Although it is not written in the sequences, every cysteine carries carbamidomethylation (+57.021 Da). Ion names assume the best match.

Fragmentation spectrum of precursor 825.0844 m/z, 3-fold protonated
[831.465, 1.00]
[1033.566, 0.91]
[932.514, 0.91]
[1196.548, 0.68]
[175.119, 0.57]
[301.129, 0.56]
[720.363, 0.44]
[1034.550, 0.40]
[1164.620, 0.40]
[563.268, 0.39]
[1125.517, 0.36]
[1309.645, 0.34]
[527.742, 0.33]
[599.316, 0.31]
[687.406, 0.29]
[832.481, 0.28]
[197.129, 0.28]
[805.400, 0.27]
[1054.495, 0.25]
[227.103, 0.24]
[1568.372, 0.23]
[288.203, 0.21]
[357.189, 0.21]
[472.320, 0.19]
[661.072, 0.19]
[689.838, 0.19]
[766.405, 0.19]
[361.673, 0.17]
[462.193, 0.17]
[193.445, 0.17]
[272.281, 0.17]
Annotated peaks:
175.119 y1 +R
288.203 y2 +L
472.320 y4 +AL
687.406 y6 +SQ
831.465 y8 +GS
932.514 y9 +T
1033.566 y10 +T
1164.620 y11 +M
301.129 b2 +YH
1054.495 b9
527.742 b9 2+
1125.517 b10 +A
563.268 b10 2+
1196.548 b11 +A
1309.645 b12 +L
227.103 int(PE)
Best hit: YHPELLGEDAALMTTGSSQALLR
Est. probability: 0.99
Calculated monoisotopic mass: 2472.2319 Da | Error: -0.2 ppm | Intensity explained: 68% | Order taken from the database: Y1-H2, P3-D9, G16-S17, S18-Q19, A20-L21

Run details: Digested with trypsin. The fragmentation method was HCD, and the measurements were made on Q Exactive.